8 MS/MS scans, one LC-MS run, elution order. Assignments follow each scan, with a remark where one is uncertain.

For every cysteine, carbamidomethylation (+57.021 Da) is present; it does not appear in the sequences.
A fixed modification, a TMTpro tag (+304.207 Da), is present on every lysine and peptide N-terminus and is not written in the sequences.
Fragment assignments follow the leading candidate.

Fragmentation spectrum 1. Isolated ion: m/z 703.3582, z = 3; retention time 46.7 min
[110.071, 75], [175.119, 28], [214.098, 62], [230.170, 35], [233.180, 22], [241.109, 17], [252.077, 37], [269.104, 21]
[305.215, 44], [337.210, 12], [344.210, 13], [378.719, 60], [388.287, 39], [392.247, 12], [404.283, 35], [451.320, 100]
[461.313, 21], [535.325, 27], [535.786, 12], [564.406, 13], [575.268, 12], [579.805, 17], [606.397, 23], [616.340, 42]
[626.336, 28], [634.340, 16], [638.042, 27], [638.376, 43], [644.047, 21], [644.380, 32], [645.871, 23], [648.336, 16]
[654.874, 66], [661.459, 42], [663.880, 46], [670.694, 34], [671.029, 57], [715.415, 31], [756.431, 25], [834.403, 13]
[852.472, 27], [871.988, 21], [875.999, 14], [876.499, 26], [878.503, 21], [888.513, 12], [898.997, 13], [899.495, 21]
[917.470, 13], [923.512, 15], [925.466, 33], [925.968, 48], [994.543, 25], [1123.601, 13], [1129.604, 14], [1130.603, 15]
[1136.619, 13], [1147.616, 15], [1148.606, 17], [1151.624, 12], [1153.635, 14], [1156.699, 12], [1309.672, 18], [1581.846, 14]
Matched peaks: 451.320 = y1, 378.719 = b4-H3PO4++, 671.029 = p-H3PO4+++ iso1, 305.215 = cleaved tag, 661.459 = y3, 670.694 = p-H3PO4+++, 756.431 = b4-H3PO4, 461.313 = b1, 923.512 = y5-H2O, 564.406 = y2, 344.210 = b3++, 1156.699 = y8-H3PO4, 535.786 = y6++, 575.268 = b7-H2O++
Matches:
- RPES(ph)PSEIS(ph)PIK [about even]
- RPES(ph)PS(ph)EISPIK [about even]
The fragments leave the site open.

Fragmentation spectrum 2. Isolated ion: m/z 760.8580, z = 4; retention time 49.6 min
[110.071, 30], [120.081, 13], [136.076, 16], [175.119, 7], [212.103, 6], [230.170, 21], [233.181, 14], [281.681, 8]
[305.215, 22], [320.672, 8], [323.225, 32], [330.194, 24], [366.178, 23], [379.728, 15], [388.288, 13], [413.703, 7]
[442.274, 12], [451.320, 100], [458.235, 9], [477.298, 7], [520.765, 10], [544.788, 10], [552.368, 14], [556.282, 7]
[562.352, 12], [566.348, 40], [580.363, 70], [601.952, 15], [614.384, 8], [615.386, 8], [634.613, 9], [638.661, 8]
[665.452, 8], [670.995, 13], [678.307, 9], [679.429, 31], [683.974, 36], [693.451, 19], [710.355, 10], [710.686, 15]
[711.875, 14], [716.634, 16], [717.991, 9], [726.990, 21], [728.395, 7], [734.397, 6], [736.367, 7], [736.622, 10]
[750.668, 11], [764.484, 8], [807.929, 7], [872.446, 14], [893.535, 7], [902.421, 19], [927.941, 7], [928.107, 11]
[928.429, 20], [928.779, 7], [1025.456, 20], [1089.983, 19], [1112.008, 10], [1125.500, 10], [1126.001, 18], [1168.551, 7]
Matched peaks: 451.320 = y1, 580.363 = y2, 330.194 = b3-H3PO4++, 305.215 = cleaved tag, 1025.456 = b16-H3PO4++, 693.451 = y3, 902.421 = b14-H3PO4++, 1089.983 = b17-H3PO4++, 1126.001 = b18-H3PO4++ iso1, 716.634 = b16+++, 379.728 = b4-H3PO4++, 562.352 = y2-H2O, 544.788 = b8-H3PO4++, 1125.500 = b18-H3PO4++, 736.622 = p-H3PO4++++ iso1, 634.613 = b14+++, 764.484 = y4, 281.681 = y2-H2O++, 927.941 = y13++, 893.535 = y5, 736.367 = p-H3PO4++++
Matches:
- RES(ph)VASGDDRAEEDMDEAIEK [highly likely]

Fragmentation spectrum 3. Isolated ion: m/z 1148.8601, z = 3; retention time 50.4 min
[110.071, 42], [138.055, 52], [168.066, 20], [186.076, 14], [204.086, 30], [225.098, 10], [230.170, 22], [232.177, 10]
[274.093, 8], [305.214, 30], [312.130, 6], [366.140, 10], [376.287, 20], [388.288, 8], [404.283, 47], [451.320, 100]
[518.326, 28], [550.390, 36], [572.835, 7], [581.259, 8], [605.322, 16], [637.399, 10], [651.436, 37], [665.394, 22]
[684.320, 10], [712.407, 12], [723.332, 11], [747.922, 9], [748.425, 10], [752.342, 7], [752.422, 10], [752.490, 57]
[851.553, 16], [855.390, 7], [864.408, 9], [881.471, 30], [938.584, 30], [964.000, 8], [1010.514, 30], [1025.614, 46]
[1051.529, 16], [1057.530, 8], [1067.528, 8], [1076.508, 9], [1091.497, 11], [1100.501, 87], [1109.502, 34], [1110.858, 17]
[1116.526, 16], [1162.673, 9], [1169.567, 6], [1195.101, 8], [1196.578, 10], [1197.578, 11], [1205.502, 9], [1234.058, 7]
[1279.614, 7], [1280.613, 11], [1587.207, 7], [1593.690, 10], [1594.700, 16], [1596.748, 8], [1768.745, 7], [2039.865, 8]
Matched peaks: 451.320 = y1, 752.490 = y4, 404.283 = b1, 1025.614 = y7, 110.071 = immonium H, 651.436 = y3, 550.390 = y2, 305.214 = cleaved tag, 938.584 = y6, 1010.514 = b6, 881.471 = b5, 518.326 = b2, 665.394 = b3, 376.287 = a1, 851.553 = y5, 1197.578 = b8 iso1, 1280.613 = b9-H2O iso1, 637.399 = a3, 1196.578 = b8, 752.422 = b4, 225.098 = SH internal, 1162.673 = y8, 1067.528 = b7, 1279.614 = b9-H2O, 1768.745 = b13-NH3, 572.835 = y8-H2O++, 312.130 = SHS internal
Matches:
- VNFSEEGETEEDDQDS(ph)SHSSVTTVK [less likely]
- VNFSEEGET(ph)EEDDQDSSHSSVTTVK [less likely]
- VNFSEEGETEEDDQDSS(ph)HSSVTTVK [less likely]
The fragments leave the site open.

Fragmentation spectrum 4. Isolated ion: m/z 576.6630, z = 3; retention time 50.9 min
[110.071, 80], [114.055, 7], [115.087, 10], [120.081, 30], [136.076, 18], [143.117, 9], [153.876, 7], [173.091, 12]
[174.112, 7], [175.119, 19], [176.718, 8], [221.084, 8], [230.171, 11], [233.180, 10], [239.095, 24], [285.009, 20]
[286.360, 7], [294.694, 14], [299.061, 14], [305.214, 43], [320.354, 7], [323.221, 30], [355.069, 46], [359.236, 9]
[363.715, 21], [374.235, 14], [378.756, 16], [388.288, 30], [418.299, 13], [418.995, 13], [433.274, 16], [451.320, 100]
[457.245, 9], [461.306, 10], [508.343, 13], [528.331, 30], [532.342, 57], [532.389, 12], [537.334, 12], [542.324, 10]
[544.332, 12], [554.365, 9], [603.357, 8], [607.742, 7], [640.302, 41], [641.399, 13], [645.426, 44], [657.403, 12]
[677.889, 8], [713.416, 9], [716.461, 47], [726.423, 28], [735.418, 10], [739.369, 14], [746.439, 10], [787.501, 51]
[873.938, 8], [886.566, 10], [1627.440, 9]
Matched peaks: 451.320 = y1, 110.071 = immonium H, 532.342 = b3, 787.501 = b6, 716.461 = b5, 645.426 = b4, 305.214 = cleaved tag, 433.274 = b2, 294.694 = y2++, 657.403 = y3-H3PO4, 886.566 = b7
Matches:
- GAVLAAVSS(ph)HK [more likely than not]
- GAVLAAVS(ph)SHK [less likely]
The fragments leave the site open.

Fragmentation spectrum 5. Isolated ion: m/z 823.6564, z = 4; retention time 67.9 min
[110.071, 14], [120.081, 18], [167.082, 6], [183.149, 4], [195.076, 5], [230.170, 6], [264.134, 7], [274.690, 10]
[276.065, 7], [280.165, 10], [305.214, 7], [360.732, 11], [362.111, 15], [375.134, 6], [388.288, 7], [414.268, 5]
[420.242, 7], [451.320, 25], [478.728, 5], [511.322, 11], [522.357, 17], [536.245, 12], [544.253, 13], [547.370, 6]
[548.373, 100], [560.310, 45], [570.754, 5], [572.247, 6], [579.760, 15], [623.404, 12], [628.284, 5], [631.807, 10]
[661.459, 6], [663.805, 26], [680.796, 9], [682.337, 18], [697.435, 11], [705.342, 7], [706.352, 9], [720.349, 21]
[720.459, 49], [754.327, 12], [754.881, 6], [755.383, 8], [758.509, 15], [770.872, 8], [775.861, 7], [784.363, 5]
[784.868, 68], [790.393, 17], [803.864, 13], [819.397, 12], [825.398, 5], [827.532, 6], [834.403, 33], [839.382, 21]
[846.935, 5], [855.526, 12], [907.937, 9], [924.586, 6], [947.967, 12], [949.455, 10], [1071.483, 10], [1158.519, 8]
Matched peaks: 548.373 = y2, 784.868 = b11++, 560.310 = y7++, 834.403 = b12++, 663.805 = b9++, 451.320 = y1, 720.349 = b10++, 120.081 = immonium F, 682.337 = b3, 362.111 = PPS(ph) internal, 758.509 = y4, 579.760 = b7++, 110.071 = immonium H, 819.397 = b4, 536.245 = b6++, 511.322 = y7-H3PO4++, 949.455 = b14-H2O++, 274.690 = y2++, 1071.483 = b6, 907.937 = b13++, 1158.519 = b7, 305.214 = cleaved tag, 775.861 = b11-H2O++, 420.242 = b1, 924.586 = y6-H3PO4, 661.459 = y3, 827.532 = y5-H3PO4, 572.247 = PPS(ph)PL internal, 570.754 = b7-H2O++, 628.284 = b8++, 825.398 = b12-H2O++, 414.268 = y5-H3PO4++, 478.728 = b5++
Matches:
- DFDHHDSPALEVFTEQPPS(ph)PLPK [highly likely]

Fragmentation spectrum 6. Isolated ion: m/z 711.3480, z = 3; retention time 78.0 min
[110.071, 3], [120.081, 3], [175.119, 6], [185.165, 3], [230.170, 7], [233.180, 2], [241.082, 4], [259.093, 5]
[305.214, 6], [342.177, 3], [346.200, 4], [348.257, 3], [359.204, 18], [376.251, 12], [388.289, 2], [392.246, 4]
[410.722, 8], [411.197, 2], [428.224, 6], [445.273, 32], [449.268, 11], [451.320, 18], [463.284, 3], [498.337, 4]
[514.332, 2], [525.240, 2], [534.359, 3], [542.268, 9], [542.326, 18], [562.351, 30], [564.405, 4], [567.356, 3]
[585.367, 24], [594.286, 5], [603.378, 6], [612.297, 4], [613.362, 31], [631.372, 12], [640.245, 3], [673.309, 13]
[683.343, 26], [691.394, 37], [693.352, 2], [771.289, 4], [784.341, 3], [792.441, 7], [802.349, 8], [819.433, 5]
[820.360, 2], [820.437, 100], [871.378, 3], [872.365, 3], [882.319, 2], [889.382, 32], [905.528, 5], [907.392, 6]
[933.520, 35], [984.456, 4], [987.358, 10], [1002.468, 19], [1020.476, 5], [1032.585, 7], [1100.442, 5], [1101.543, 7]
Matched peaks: 820.437 = b5, 691.394 = b4, 933.520 = b6, 889.382 = y8-H3PO4, 562.351 = b3, 1002.468 = y9-H3PO4, 359.204 = y3, 673.309 = y6-H3PO4, 449.268 = b2, 987.358 = y8, 542.268 = y5-H3PO4, 802.349 = y7-H3PO4, 792.441 = a5, 1032.585 = b7, 1101.543 = y10-H3PO4, 305.214 = cleaved tag, 175.119 = y1, 428.224 = y4-H3PO4, 259.093 = EE internal, 905.528 = a6, 1100.442 = y9, 771.289 = y6, 241.082 = EE-H2O internal, 392.246 = b1, 534.359 = a3, 342.177 = y3-NH3, 640.245 = y5, 882.319 = y7-H2O
Matches:
- SGLEELVLSEMNS(ph)PSR [almost certain]

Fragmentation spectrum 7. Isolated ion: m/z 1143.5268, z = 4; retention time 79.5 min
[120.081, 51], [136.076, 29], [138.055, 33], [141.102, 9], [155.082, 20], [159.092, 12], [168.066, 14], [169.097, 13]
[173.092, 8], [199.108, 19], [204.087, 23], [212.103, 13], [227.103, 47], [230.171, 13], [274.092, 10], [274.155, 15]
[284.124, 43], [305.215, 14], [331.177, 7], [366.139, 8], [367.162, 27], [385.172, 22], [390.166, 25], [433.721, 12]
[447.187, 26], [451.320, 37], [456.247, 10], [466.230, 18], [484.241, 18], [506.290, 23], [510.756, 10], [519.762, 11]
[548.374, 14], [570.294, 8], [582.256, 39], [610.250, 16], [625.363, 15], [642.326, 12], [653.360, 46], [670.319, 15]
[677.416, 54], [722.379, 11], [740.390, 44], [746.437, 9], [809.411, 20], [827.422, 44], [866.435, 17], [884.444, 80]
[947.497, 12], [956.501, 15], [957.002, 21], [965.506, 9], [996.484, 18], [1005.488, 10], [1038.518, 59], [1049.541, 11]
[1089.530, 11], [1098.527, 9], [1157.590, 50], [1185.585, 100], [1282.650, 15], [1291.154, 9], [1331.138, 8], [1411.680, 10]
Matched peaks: 1185.585 = b9, 884.444 = b6, 1038.518 = b8, 677.416 = y3, 120.081 = immonium F, 1157.590 = a9, 227.103 = PE internal, 653.360 = b3, 827.422 = b5, 740.390 = b4, 284.124 = PAD internal, 451.320 = y1, 136.076 = immonium Y, 447.187 = PEYG internal, 390.166 = PEY internal, 506.290 = b2, 385.172 = PADT internal, 155.082 = GP internal, 809.411 = b5-H2O, 199.108 = PT internal, 484.241 = PADTV internal, 866.435 = b6-H2O, 610.250 = PEYGY internal, 1282.650 = b10, 625.363 = a3, 670.319 = PADTVW internal, 305.215 = cleaved tag, 169.097 = PA internal, 212.103 = GPG internal, 159.092 = immonium W, 722.379 = b4-H2O, 1411.680 = b11, 1005.488 = y15-H3PO4++, 141.102 = PA-CO internal, 1098.527 = y16-H3PO4++, 746.437 = y4-H3PO4
Matches:
- SNFSSGPGFPEYGYPADTVWPAMEQVS(ph)SRPTS(ph)PEK [less likely]
- SNFSSGPGFPEYGYPADTVWPAMEQVSSRPT(ph)S(ph)PEK [less likely]
- SNFSSGPGFPEYGYPADTVWPAMEQVSS(ph)RPTS(ph)PEK [less likely]
The fragments leave the site open.

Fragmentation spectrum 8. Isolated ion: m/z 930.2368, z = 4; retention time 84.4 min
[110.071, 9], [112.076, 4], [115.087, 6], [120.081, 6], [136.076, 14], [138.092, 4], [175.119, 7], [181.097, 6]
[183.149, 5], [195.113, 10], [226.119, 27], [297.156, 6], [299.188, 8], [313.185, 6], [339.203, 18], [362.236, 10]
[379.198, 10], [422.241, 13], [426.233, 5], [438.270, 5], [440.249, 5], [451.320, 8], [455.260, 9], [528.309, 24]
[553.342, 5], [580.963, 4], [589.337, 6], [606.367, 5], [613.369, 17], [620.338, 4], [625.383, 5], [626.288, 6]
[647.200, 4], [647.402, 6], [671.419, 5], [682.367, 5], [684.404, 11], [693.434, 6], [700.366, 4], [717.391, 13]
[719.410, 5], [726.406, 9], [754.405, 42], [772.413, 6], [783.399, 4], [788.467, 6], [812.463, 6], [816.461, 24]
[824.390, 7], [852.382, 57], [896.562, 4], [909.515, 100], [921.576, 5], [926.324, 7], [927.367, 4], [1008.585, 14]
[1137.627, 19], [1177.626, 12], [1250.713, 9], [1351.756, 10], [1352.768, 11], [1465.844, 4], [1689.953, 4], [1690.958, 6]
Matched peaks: 909.515 = y8, 852.382 = b5, 754.405 = b5-H3PO4, 226.119 = PQ internal, 528.309 = b3-H3PO4, 1137.627 = y10, 339.203 = PLQ internal, 613.369 = y5, 1008.585 = y9, 136.076 = immonium Y, 1352.768 = y12 iso1, 684.404 = y6, 379.198 = PPPS internal, 195.113 = PP internal, 362.236 = b1, 1351.756 = y12, 455.260 = y8++, 1250.713 = y11, 824.390 = a5, 175.119 = y1, 812.463 = y7, 626.288 = b3, 297.156 = PQA internal, 589.337 = PPPSPL internal, 1690.958 = y15 iso1, 440.249 = PQLT internal, 426.233 = SPLQ internal, 438.270 = PLQV internal, 700.366 = PTYPQL internal, 620.338 = PPSPLQ internal, 1689.953 = y15
Matches:
- GPS(ph)PEPPPSPLQVPTYPQLTLEVPQAPEVLR [highly likely]

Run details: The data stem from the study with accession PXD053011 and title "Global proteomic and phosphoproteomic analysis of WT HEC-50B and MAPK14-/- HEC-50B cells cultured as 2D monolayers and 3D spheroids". Source species: Homo sapiens. Conditions of this sample: strain: HEC-50B; material: cells; time: 12 days culture; extract: phosphopeptides (Fe-NTA enrichment); mixed conditions: wild type and MAPK14 knockout, 2D monolayer and 3D spheroid; fraction: 2. Proteins were cut into peptides with trypsin. Peptides were fragmented with HCD and the spectra were recorded on Orbitrap Exploris 480.